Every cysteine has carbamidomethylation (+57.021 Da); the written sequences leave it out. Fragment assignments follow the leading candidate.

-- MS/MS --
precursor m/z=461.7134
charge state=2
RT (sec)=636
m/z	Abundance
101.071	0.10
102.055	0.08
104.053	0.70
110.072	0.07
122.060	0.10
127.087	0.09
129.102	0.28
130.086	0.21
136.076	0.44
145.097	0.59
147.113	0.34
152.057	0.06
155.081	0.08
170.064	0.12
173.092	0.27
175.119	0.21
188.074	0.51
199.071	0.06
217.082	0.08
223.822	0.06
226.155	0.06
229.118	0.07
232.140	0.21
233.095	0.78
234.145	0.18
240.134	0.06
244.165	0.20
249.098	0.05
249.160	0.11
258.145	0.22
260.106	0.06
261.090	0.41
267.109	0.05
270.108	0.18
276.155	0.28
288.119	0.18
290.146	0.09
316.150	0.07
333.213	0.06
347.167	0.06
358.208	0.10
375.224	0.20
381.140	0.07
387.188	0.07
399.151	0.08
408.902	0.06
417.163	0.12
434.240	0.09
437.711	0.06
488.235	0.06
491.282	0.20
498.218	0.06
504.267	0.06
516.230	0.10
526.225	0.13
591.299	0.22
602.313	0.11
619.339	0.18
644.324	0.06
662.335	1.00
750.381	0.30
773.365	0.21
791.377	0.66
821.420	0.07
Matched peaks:
- 147.113: y1+
- 276.155: y2+
- 375.224: y3+
- 504.267: y4+
- 591.299: y5+
- 662.335: y6+
- 791.377: y7+
- 261.090: b2+
- 129.102: y1-H2O+
- 130.086: y1-NH3+
- 258.145: y2-H2O+
- 644.324: y6-H2O+
- 773.365: y7-H2O+
- 387.188: y7-H2O++
- 233.095: a2+
- 199.071: int SE-H2O
- 217.082: int SE
- 229.118: int EV
- 270.108: int EAS-H2O
- 288.119: int EAS
- 316.150: int SEV
- 417.163: int EASE
- 102.055: Imm-E
- 104.053: Imm-M
Likeliest peptide: MEASEVEK - confident, 99%
Precursor mass error: +1.0 ppm; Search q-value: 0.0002; Precursor neutral mass: 921.412 Da

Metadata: The sample: organism: Arabidopsis thaliana; strain: Col-0; material: purified chloroplasts from rosette leaves; time: about 9 weeks after sowing; medium: potting mix, short day (10 h light); extract: PreOmics iST lysis, S-trap tryptic digest. The sample was digested using trypsin. Data were collected with HCD fragmentation on Q Exactive HF.